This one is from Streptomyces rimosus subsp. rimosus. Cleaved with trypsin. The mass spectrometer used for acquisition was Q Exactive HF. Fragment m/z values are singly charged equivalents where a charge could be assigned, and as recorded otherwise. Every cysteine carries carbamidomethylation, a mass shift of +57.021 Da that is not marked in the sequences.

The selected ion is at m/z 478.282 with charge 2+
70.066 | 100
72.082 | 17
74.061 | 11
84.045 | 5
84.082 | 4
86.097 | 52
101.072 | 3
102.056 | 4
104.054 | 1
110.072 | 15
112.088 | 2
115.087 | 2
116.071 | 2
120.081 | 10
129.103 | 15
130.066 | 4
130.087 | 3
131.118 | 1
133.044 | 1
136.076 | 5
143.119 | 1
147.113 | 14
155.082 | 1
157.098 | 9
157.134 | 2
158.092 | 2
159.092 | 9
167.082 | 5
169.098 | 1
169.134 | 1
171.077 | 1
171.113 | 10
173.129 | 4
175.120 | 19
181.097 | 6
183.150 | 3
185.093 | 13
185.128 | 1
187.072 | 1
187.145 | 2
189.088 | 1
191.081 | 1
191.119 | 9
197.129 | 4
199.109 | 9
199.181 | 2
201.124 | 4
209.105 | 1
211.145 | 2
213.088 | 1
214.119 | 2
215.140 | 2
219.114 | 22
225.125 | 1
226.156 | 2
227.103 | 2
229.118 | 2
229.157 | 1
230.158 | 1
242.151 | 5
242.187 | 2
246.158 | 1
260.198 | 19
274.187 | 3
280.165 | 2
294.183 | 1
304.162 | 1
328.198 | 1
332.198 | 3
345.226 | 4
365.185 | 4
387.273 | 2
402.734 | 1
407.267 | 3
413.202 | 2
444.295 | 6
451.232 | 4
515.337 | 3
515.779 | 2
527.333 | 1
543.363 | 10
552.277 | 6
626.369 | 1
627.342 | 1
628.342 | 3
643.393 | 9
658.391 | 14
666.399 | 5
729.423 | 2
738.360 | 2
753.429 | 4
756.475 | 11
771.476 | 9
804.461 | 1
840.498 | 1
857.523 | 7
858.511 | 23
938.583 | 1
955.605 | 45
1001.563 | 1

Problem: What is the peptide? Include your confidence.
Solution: PSIDVVVAR 0.99

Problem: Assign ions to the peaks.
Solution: 70.066 is imm(P), 72.082 is imm(V), 86.097 is imm(L/I), 112.088 is imm(R-NH3), 143.119 is internal VA-CO, 157.098 is a2, 158.092 is y1-NH3, 167.082 is b2-H2O, 171.113 is internal VA, 173.129 is internal SI-CO, 175.120 is y1, 185.093 is b2, 201.124 is internal SI, 229.118 is internal ID, 246.158 is y2, 280.165 is b3-H2O, 328.198 is y3-NH3, 345.226 is y3, 413.202 is b4, 444.295 is y4, 543.363 is y5, 658.391 is y6, 771.476 is y7, 840.498 is y8-H2O, 858.511 is y8

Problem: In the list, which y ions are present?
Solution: y1, y2, y3, y4, y5, y6, y7 and y8.

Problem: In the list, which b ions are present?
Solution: b2 and b4.